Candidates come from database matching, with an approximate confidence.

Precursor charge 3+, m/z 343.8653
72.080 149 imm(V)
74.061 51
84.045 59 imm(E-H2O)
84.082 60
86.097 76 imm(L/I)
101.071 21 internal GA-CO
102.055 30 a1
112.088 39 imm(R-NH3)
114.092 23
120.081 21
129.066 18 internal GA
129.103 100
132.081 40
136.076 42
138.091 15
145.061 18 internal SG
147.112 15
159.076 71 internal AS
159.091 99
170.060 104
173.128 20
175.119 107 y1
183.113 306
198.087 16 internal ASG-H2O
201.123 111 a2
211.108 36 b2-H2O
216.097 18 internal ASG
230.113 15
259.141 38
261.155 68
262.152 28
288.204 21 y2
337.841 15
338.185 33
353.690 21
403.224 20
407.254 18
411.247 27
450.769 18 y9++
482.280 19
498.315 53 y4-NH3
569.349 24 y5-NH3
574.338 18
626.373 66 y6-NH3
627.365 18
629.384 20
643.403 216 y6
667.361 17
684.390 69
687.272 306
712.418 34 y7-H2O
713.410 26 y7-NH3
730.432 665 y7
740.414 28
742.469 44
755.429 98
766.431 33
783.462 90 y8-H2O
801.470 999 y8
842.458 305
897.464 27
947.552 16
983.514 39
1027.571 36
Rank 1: EVASGAARIR
Match confidence: firm, 99%
Molecular formula: C42H76N16O14
Monoisotopic mass: 1028.5727 Da
Share of listed intensity explained: 57%
Measured neutral mass: 1028.574 Da

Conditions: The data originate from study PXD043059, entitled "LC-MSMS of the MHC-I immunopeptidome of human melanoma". Derived from Homo sapiens. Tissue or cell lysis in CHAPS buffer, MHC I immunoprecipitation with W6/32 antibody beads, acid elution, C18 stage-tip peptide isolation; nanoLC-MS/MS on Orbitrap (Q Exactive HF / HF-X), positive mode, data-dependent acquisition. Experimental condition: extract: MHC class I immunoprecipitated peptides. Protease digestion: not performed.